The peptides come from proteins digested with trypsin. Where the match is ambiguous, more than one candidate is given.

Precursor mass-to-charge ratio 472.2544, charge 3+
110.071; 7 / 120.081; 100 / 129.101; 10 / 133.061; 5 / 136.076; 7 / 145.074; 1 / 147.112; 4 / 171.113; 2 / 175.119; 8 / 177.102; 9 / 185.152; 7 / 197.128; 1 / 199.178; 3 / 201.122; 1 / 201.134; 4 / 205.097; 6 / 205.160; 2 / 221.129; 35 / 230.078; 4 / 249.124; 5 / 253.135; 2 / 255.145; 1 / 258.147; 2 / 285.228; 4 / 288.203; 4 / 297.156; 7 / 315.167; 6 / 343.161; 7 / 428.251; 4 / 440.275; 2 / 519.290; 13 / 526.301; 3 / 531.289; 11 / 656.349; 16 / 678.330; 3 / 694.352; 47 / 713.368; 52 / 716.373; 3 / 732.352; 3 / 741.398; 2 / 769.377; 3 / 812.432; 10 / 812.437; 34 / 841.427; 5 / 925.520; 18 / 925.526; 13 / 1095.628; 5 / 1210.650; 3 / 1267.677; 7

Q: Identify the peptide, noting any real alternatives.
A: FGDGIIVGHGSTVR
Match probability: 99%

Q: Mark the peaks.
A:
- y1 +R, 175.119
- y5, 519.290
- y6 +H, 656.349
- y7 +G, 713.368
- y8 +V, 812.437
- y9 +I, 925.520
- y11 +GI, 1095.628
- y12 +D, 1210.650
- y13 +G, 1267.677
- b2 +FG, 205.097
- b8-H2O, 741.398
- a2, 177.102
- int(GI), 171.113
- int(TV), 201.122
- int(GDG), 230.078
- int(GDGI), 343.161
- immonium H, 110.071
- immonium F, 120.081